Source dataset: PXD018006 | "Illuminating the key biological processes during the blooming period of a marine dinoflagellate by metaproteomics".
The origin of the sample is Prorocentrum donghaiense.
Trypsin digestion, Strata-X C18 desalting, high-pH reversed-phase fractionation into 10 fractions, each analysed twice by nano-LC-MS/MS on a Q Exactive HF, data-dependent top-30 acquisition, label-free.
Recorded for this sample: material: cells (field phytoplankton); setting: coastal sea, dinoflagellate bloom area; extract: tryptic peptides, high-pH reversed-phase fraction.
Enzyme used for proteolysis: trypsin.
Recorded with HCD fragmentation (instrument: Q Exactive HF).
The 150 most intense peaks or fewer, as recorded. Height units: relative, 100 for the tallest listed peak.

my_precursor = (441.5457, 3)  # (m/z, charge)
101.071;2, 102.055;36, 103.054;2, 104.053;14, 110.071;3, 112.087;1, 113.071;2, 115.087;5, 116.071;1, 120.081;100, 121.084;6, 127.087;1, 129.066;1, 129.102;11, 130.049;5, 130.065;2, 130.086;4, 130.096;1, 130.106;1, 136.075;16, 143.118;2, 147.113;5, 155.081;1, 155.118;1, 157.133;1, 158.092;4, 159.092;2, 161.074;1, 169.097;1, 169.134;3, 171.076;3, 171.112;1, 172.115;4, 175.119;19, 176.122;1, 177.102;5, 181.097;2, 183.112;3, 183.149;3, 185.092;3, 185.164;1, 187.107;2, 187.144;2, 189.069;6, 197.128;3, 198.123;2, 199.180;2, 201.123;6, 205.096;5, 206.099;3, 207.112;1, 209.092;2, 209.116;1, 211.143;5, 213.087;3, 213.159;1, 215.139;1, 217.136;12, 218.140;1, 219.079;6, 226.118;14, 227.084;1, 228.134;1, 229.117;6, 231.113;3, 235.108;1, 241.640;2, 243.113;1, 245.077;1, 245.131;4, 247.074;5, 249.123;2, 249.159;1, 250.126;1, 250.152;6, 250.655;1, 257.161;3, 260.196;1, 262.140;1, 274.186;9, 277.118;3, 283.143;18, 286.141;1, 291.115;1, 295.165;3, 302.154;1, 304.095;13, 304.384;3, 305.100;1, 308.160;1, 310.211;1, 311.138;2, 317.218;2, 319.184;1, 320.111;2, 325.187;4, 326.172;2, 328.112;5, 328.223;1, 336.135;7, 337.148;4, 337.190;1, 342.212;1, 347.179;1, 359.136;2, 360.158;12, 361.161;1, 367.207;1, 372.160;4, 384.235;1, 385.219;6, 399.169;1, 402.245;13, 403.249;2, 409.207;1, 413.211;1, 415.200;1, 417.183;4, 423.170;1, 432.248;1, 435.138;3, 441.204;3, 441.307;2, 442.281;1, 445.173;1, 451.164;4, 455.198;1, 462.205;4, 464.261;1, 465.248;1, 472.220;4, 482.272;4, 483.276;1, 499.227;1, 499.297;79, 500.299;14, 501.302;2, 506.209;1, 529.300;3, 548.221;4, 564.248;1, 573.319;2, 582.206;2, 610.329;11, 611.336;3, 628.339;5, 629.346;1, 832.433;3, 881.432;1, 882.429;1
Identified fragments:
ion	m/z
y1+ +R	175.119
y2+ +V	274.186
y3+ +Q	402.245
y4+ +P	499.297
y4++	250.152
y5+ +E	628.339
y7+ +GF	832.433
b2+ +ML	245.131
b3+ +D	360.158
b5+ +MG	548.221
y1-NH3+	158.092
y2-NH3+	257.161
y3-H2O+	384.235
y3-NH3+	385.219
y4-NH3+	482.272
y4-NH3++	241.640
y5-H2O+	610.329
a2+	217.136
int MG-CO	161.074
int GF-CO	177.102
int MG	189.069
int PQ-CO	198.123
int LD-CO	201.123
int GF	205.096
int DM-CO	219.079
int PQ	226.118
int QV	228.134
int LD	229.117
int DM	247.074
int FE-CO	249.123
int FE	277.118
int DMG	304.095
int PQV	325.187
int MGF	336.135
int LDMG	417.183
int DMGF	451.164
imm(Q)	101.071
imm(E)	102.055
imm(M)	104.053
imm(R-NH3)	112.087
imm(F)	120.081
imm(F) M+1	121.084
y1+ M+1	176.122
a2+ M+1	218.140
int FE-CO M+1	250.126
y4++ M+1	250.655
int DMG M+1	305.100
b3+ M+1	361.161
y3+ M+1	403.249
y4-NH3+ M+1	483.276
y4+ M+1	500.299
y4+ M+2	501.302
y5-H2O+ M+1	611.336
y5+ M+1	629.346
Candidate: MLDMGFEPQVR
P(correct): 99%
Mods: none | Formula: C57H91N15O17S2 | Monoisotopic mass: 1321.6159 Da | Stretches of unproven order: M1-L2